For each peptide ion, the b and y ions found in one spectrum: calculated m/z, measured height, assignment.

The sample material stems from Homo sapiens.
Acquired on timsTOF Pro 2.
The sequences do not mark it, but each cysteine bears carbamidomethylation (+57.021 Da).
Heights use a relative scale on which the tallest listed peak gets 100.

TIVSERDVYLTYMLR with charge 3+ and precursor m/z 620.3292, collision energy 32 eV
-----
> 419.243 [19] y3
> 582.307 [37] y4
> 683.354 [100] y5
> 773.390 [44] y12++
> 822.924 [36] y13++
> 900.479 [69] b8
-----

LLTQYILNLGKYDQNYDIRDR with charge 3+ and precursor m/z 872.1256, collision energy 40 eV
-----
> 227.175 [19] b2
> 280.169 [64] y4++
> 290.146 [7] y2
> 328.223 [42] b3
> 419.214 [45] y6++
> 446.247 [8] y3
> 456.282 [6] b4
> 540.265 [28] y8++
> 559.331 [31] y4
> 597.779 [24] y9++
> 619.345 [41] b5
> 674.358 [55] y5
> 679.310 [37] y10++
> 732.429 [12] b6
> 743.358 [6] y11++
> 768.427 [21] b13++
> 771.868 [23] y12++
> 828.410 [7] y13++
> 885.432 [58] y14++
> 889.478 [19] b15++
> 941.974 [48] y15++
> 951.464 [7] y7
> 998.516 [100] y16++
> 1072.640 [15] b9
> 1079.523 [16] y8
> 1080.048 [33] y17++
> 1144.077 [13] y18++
> 1194.601 [51] y19++
> 1220.629 [25] b20++
> 1251.143 [7] y20++
> 1485.708 [14] y11
> 1535.847 [7] b13
-----

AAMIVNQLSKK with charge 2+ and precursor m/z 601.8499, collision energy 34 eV
-----
> 274.122 [52] b3
> 275.208 [29] y2
> 362.240 [45] y3
> 387.206 [28] b4
> 475.324 [52] y4
> 600.317 [11] b6
> 603.382 [23] y5
> 717.425 [96] y6
> 728.376 [48] b7
> 816.494 [100] y7
> 928.492 [60] b9
> 929.578 [52] y8
> 1060.618 [26] y9
> 1131.655 [40] y10
-----

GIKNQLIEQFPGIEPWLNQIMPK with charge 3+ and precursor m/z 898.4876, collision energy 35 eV
-----
> 244.166 [25] y2
> 413.251 [10] b4
> 512.793 [59] b9++
> 515.281 [44] y8++
> 541.309 [26] b5
> 563.807 [55] y9++
> 586.327 [66] b10++
> 616.349 [10] y5
> 628.329 [38] y10++
> 634.854 [100] b11++
> 654.393 [11] b6
> 663.364 [61] b12++
> 713.382 [34] y12++
> 761.908 [10] y13++
> 767.477 [11] b7
> 784.428 [31] b14++
> 835.442 [20] y14++
> 896.520 [38] b8
> 899.471 [43] y15++
> 1024.579 [11] b9
> 1039.557 [24] b18++
> 1126.608 [32] y9
> 1141.106 [37] y19++
> 1160.128 [25] b20++
> 1171.647 [50] b10
> 1225.649 [59] b21++
> 1255.650 [11] y10
> 1425.756 [11] y12
> 1438.805 [25] b13
> 1522.809 [32] y13
> 1567.848 [11] b14
> 1669.877 [21] y14
-----